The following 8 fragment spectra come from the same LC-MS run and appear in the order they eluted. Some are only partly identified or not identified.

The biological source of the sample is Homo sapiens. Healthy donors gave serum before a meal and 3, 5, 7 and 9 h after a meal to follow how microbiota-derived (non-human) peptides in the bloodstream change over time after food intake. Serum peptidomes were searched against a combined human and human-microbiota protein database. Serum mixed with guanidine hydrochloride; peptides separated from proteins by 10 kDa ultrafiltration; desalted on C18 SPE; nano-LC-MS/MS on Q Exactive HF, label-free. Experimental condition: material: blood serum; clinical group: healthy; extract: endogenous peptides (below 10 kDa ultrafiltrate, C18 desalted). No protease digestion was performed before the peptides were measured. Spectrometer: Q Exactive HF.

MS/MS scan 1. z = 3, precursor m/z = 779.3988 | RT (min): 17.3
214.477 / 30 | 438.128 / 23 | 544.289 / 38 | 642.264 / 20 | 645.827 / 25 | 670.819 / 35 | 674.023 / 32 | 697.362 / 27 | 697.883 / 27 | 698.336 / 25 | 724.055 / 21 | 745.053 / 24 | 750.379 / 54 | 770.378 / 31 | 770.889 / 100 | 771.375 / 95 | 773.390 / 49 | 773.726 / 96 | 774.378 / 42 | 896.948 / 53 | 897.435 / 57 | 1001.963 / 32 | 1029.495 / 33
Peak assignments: 770.378 = y7, 544.289 = b6, 1029.495 = b12, 896.948 = b19(2+), 645.827 = y12-NH3(2+), 773.390 = parent-H2O(3+), 773.726 = parent-NH3(3+)
Suggested sequence: ATASRGASQAGAPQGRVPEARPNS - 0.60

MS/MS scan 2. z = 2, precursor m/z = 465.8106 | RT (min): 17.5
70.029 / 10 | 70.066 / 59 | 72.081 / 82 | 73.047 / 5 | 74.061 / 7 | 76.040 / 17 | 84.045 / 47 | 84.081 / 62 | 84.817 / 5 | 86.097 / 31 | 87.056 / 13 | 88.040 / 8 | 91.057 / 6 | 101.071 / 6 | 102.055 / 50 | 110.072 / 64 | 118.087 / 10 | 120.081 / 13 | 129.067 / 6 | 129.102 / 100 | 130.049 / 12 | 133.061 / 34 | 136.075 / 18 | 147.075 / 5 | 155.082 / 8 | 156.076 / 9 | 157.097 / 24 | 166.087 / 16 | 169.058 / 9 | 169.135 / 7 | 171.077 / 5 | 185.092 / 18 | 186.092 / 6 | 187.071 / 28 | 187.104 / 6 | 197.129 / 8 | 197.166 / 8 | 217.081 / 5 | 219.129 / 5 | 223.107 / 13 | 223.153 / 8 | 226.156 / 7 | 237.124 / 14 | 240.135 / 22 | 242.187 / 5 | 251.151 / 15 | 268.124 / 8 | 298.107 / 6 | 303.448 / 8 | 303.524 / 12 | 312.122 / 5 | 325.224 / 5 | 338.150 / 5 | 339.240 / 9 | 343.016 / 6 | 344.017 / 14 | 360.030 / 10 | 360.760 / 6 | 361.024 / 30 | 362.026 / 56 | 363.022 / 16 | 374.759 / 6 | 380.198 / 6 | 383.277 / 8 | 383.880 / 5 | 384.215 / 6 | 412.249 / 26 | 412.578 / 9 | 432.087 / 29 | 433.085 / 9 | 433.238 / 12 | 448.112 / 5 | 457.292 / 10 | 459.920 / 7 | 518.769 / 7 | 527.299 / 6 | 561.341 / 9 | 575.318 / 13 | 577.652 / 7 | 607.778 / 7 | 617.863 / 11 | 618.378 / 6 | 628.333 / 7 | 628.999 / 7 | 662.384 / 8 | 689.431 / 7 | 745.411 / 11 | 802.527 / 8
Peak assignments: -
Suggested sequence: no peptide assigned

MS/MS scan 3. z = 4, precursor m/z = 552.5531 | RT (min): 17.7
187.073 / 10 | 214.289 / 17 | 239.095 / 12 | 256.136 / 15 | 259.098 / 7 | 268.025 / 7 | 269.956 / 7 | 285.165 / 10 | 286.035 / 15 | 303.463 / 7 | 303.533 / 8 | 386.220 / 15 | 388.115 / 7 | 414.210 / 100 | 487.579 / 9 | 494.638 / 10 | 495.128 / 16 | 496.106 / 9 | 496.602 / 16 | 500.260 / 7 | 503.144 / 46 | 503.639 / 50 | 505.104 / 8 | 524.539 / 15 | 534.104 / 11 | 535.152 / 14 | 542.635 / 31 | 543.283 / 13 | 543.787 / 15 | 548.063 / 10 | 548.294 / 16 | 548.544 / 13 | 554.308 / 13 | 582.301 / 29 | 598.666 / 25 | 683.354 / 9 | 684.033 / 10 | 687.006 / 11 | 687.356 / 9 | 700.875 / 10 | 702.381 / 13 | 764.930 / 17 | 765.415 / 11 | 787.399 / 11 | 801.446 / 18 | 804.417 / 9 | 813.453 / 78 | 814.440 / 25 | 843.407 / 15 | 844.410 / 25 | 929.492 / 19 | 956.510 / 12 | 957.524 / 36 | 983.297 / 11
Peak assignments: 702.381 = y6, 801.446 = y7 +V, 700.875 = y12(2+), 764.930 = y13(2+) +K, 813.453 = y14(2+) +P, 542.635 = y14(3+), 598.666 = y16(3+) +PA, 285.165 = b2 +RQ, 414.210 = b3 +E, 256.136 = b4(2+) +P, 582.301 = b5 +A, 386.220 = a3, 554.308 = a5, 548.294 = parent-NH3(4+), 548.544 = parent-NH3(4+) 13C
Suggested sequence: RQEPAPKDREAKVERPSTL - 0.90
Molecular formula: C93H159N31O31
Cleavages seen: 8 of 18
Stretches of unproven order: R1-Q2, D8-K12, E14-L19

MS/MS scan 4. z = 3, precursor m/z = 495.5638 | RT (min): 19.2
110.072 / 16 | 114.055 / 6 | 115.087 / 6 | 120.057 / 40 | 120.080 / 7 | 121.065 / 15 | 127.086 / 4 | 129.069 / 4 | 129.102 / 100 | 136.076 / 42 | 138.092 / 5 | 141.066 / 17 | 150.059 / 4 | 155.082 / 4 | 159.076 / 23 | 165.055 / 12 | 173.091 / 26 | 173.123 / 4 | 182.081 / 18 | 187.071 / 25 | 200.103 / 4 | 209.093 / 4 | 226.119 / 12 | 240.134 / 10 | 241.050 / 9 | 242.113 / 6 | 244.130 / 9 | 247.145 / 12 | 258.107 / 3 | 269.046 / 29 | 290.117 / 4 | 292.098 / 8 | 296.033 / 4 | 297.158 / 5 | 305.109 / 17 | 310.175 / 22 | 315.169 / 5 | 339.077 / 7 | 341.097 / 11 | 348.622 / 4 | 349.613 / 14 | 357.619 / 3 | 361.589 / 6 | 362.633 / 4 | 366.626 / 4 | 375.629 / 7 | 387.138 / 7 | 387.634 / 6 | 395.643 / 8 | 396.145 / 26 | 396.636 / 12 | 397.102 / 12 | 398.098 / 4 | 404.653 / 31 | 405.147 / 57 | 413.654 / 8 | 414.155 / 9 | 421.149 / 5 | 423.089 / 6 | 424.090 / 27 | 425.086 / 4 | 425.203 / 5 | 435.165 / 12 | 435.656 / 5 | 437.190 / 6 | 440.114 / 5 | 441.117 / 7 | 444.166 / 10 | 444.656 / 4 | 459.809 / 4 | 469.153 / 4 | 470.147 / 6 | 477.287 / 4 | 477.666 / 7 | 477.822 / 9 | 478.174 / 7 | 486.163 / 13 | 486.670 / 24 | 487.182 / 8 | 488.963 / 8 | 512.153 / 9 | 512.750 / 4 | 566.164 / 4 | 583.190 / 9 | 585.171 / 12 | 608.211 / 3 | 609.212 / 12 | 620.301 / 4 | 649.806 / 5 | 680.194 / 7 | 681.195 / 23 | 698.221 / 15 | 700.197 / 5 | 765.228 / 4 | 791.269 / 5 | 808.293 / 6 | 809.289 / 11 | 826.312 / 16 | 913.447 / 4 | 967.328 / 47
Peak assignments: 173.091 = y2 +PG, 913.447 = y8, 649.806 = y12(2+), 187.071 = b2 +GE, 444.166 = b5 +DAA, 155.082 = y2-H2O, 512.750 = y9-NH3(2+), 159.076 = a2, 110.072 = Imm-H, 120.080 = Imm-F
Suggested sequence: GEDAAQAEKFQHPG - 0.75

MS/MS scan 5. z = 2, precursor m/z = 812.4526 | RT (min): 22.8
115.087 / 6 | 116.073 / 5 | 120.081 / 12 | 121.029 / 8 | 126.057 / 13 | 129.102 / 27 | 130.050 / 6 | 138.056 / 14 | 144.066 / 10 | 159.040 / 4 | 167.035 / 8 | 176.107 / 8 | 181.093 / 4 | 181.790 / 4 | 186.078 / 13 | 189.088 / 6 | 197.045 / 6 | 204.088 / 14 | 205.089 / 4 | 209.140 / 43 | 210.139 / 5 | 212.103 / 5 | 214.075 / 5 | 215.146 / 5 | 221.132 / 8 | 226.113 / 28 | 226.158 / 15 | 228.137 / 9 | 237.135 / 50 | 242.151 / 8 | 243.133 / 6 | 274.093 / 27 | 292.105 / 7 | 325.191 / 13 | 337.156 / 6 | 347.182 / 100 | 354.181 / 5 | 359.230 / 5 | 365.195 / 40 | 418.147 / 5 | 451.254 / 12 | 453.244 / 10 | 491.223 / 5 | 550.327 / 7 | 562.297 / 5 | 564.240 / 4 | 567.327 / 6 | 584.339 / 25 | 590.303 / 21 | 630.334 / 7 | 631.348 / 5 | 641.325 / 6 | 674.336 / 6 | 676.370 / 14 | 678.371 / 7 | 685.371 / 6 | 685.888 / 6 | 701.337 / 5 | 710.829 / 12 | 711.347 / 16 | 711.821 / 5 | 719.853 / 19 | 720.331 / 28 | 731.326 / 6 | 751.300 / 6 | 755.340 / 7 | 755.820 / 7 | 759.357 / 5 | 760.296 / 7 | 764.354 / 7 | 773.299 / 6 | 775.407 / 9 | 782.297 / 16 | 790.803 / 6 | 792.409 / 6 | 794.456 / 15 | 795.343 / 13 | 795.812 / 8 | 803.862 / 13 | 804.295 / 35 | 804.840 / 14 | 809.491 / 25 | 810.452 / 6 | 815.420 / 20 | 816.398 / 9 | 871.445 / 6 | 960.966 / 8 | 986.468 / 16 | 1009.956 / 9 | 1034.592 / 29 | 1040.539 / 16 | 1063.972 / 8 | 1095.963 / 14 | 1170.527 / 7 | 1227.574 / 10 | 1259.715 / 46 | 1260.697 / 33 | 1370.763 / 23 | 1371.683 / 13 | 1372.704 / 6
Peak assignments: 359.230 = y3 +VQL, 584.339 = y5 +PQ, 809.491 = y7 +PK, 1034.592 = y9 +PQ, 1259.715 = y11 +PQ, 237.135 = b2 +HV, 365.195 = b3 +Q, 590.303 = b5 +PQ, 815.420 = b7 +PQ, 242.151 = y2-H2O, 243.133 = y2-NH3, 1370.763 = y12-NH3, 685.888 = y12-NH3(2+), 347.182 = b3-H2O, 209.140 = a2, 453.244 = int VQPQ
Suggested sequence: HVQPQPQPKPQVQL - 0.90
Molecular formula: C73H118N22O20
Cleavages seen: 6 of 13
Stretches of unproven order: H1-V2, P4-Q5, P6-Q7, P8-K9, P10-Q11, V12-L14

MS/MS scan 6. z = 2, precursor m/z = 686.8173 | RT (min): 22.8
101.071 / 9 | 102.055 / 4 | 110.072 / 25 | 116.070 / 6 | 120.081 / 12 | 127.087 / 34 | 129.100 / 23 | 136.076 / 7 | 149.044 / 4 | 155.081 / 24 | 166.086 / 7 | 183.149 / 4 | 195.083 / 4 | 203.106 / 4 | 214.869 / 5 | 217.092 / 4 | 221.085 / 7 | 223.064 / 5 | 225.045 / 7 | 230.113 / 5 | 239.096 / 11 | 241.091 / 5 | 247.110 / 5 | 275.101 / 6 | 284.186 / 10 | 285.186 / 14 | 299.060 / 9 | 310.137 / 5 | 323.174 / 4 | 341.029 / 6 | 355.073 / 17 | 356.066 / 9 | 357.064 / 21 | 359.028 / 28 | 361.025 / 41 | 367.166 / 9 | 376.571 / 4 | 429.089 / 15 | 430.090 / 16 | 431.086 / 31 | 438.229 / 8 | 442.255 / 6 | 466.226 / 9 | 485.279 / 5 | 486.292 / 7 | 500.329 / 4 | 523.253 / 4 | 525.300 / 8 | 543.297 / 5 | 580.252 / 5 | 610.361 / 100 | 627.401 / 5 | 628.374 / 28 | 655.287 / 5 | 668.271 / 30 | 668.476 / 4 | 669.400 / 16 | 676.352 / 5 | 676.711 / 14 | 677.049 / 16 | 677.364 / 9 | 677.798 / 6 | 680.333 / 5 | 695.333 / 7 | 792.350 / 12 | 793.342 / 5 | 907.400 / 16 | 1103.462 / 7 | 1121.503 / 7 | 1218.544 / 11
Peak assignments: 116.070 = y1 +P, 695.333 = y6, 907.400 = y8 +PD, 1121.503 = y10 +DV, 1218.544 = y11 +P, 155.081 = b2 +GP, 367.166 = b4 +PD, 466.226 = b5 +V, 792.350 = y7-H2O, 127.087 = a2, 110.072 = Imm-H, 136.076 = Imm-Y
Suggested sequence: GPPDVPDHAAYHP - 0.95
Molecular formula: C62H85N17O19
Cleavages seen: 6 of 12
Stretches of unproven order: G1-P2, P6-D7, H8-H12

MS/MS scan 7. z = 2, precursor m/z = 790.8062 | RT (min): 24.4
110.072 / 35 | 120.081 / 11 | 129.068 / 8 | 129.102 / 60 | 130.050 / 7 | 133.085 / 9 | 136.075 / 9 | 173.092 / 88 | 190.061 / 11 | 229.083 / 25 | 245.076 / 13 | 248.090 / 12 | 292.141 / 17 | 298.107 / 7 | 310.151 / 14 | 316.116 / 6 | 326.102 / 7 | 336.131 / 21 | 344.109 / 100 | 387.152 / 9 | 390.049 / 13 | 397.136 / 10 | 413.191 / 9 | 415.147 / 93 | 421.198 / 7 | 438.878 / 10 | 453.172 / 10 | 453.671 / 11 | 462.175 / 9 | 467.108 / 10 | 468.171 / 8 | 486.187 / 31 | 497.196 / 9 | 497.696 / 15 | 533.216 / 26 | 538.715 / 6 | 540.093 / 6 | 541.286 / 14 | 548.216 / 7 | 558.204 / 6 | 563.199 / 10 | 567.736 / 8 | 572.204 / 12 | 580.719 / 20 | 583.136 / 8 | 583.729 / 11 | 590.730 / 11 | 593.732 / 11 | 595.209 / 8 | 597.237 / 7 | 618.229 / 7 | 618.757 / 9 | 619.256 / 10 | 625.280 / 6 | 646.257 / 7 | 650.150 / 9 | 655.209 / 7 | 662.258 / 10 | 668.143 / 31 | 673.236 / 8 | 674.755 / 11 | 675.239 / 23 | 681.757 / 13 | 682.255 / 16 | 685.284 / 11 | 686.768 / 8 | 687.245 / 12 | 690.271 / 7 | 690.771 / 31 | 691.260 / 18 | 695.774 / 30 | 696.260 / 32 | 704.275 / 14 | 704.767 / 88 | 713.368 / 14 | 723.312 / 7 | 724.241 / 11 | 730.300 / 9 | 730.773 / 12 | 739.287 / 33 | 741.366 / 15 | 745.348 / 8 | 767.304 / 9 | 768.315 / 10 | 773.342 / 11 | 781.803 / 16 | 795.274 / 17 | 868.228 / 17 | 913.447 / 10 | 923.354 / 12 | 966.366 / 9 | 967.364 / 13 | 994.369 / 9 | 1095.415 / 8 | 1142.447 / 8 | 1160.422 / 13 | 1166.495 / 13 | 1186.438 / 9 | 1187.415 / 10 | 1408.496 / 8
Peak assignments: -
Suggested sequence: no reliable match

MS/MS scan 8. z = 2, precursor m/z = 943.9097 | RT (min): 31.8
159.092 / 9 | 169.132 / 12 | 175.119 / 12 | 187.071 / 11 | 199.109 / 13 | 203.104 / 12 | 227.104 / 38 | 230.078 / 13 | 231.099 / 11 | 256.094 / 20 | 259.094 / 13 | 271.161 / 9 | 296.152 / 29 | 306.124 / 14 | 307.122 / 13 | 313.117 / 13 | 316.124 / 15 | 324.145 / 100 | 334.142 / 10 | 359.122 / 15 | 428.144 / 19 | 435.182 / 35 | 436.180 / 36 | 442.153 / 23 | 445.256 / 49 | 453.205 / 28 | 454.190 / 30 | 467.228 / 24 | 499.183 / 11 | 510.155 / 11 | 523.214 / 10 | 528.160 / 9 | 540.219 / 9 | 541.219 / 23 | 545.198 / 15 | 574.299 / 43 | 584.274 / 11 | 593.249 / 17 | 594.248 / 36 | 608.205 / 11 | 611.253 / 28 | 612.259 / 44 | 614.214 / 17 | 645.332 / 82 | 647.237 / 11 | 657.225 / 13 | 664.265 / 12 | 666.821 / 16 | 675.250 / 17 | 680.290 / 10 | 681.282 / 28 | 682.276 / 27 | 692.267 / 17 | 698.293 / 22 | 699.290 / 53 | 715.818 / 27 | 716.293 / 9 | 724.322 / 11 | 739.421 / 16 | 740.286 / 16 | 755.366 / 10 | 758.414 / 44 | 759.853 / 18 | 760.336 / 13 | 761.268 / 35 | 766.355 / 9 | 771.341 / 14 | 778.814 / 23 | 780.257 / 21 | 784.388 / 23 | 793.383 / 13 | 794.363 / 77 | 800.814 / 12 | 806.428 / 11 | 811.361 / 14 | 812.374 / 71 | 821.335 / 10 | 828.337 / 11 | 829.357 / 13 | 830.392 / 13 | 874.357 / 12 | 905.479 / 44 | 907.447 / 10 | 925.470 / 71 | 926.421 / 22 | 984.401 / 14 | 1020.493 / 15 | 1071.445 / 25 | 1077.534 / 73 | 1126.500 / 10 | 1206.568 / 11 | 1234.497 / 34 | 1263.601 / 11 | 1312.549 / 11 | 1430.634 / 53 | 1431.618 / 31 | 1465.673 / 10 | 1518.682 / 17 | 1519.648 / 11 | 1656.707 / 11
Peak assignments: 467.228 = y3 +YRE, 724.322 = y6 +AAD, 984.401 = y8 +ME, 1071.445 = y9 +S, 1234.497 = y10 +Y, 1430.634 = y12 +PV, 715.818 = y12(2+), 1656.707 = y14 +PE, 231.099 = b2 +TE, 771.341 = y13-H2O(2+), 203.104 = a2
Suggested sequence: TEPEPVYSMEAADYRE - 0.90
Molecular formula: C81H119N19O31S
Cleavages seen: 7 of 15
Stretches of unproven order: T1-E2, P3-E4, P5-V6, M9-E10, A11-D13, Y14-E16